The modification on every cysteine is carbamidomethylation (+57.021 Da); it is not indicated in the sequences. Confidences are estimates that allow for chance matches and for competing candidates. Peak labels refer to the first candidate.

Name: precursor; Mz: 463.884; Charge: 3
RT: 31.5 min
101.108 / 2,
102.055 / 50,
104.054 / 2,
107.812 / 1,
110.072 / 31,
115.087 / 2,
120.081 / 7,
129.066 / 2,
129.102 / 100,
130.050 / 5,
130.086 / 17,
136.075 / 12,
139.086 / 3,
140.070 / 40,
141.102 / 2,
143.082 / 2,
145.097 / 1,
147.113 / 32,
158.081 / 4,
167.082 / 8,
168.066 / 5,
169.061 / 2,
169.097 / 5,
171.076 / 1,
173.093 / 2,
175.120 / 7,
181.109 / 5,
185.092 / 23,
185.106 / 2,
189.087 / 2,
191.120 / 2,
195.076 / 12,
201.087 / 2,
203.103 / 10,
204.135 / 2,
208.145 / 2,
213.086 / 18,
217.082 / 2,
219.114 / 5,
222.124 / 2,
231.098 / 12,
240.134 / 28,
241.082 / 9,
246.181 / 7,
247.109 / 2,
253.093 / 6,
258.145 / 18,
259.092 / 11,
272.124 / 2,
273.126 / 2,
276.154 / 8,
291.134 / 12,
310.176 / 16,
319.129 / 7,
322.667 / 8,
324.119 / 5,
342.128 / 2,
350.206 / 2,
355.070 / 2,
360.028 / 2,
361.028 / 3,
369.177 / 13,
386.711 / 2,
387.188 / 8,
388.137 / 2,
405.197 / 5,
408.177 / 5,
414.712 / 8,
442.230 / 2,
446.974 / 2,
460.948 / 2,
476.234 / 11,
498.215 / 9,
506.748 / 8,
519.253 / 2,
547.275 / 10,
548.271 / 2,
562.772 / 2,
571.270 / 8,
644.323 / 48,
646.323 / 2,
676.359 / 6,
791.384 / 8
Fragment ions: 147.113 [y1 +K] | 276.154 [y2 +E] | 405.197 [y3 +E] | 203.103 [y3++] | 476.234 [y4 +A] | 547.275 [y5 +A] | 644.323 [y6 +P] | 322.667 [y6++] | 386.711 [y7++ +K] | 231.098 [b2 +ET] | 129.102 [y1-H2O] | 130.086 [y1-NH3] | 258.145 [y2-H2O] | 387.188 [y3-H2O] | 442.230 [y8-H2O++] | 506.748 [y9-H2O++] | 571.270 [y10-H2O++] | 213.086 [b2-H2O] | 342.128 [b3-H2O] | 102.055 [a1] | 240.134 [internal-PAA] | 272.124 [internal-AAE] | 369.177 [internal-PAAE] | 388.137 [internal-EEE] | 101.108 [imm. K]
Top hit: ETEEEKPAAEEK
Chance of being right: 99%
PTMs: none; Formula: C57H92N14O26; Theoretical neutral mass: 1388.6307 Da; Intensity explained: 56%; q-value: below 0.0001; Residues the ladder does not order: E1-T2

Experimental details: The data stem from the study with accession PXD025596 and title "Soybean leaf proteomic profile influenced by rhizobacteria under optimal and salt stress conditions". The analysed material came from Glycine max. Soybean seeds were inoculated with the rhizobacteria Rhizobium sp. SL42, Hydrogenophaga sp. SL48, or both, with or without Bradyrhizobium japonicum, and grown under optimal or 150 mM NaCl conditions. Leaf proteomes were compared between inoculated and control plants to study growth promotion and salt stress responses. Experimental condition: material: leaf; setting: growth chamber, vermiculite; time: 28 days after planting. The enzyme used for digestion was trypsin. Instrument of acquisition: Q Exactive HF.